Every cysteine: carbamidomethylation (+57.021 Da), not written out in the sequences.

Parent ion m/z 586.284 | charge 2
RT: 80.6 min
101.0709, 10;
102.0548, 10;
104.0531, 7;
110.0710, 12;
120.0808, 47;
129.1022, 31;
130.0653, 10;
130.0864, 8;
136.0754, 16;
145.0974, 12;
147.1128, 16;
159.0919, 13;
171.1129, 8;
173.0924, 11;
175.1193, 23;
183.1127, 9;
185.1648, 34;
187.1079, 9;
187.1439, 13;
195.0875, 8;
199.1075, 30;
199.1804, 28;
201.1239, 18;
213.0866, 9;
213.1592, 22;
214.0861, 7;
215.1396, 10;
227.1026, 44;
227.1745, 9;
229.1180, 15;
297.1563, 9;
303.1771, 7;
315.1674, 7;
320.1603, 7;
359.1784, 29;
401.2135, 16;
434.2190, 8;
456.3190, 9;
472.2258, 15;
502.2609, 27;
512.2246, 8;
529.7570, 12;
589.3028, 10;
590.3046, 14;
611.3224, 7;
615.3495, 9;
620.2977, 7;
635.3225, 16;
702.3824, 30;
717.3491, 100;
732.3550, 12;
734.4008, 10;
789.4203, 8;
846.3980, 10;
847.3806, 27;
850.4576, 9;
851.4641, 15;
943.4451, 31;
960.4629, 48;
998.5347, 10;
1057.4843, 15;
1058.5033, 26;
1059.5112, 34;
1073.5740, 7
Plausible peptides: {"LDPEPWMGAR": 0.99}
Chemical formula: C52H78N14O15S
Intensity explained: 26%
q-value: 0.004
Fragment ions: {"102.0548": "imm(E)", "104.0531": "imm(M)", "159.0919": "imm(W)", "175.1193": "y1", "201.1239": "a2", "229.1180": "b2", "303.1771": "y3", "359.1784": "y6²⁺", "434.2190": "y4", "472.2258": "y8²⁺", "620.2977": "y5", "717.3491": "y6", "846.3980": "y7", "943.4451": "y8"}

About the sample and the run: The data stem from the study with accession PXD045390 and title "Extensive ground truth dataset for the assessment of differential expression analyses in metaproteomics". Proteins were digested with trypsin. Fragment spectra were generated by HCD and measured on Orbitrap Exploris 480.